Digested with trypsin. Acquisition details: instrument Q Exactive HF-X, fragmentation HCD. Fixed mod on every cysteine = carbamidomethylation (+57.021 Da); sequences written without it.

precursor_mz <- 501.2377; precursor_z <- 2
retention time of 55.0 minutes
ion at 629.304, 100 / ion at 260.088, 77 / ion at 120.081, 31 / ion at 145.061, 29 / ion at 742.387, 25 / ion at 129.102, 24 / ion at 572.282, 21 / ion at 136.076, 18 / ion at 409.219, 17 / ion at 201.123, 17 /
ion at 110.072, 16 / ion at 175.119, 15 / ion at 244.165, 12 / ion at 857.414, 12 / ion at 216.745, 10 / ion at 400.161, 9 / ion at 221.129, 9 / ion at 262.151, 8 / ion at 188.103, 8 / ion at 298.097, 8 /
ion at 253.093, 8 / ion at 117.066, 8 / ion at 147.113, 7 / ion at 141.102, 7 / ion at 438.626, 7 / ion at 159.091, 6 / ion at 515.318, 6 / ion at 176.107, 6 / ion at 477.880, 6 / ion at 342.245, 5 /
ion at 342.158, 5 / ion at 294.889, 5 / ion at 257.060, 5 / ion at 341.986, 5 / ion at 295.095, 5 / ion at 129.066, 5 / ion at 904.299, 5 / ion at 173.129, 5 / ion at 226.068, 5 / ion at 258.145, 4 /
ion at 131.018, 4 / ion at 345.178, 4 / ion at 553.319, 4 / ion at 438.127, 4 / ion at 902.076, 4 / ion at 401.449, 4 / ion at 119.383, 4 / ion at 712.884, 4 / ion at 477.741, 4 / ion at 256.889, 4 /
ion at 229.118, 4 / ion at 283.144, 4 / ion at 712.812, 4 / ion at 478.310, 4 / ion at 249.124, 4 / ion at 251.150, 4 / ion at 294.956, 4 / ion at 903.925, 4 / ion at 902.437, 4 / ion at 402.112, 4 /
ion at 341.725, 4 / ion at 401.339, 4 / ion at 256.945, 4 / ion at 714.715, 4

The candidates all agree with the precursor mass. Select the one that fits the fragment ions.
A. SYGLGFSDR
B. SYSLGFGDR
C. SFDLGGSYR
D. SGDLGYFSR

SGDLGYFSR, labeled D.

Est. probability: 0.99
Labelled peaks: a2 117.066, imm. F 120.081, imm. Y 136.076, b2 145.061, y1 175.119, internal-DL-CO 201.123, internal-DL 229.118, b3 260.088, y2 262.151, y3 409.219, y4 572.282, y5 629.304, y6 742.387, y7 857.414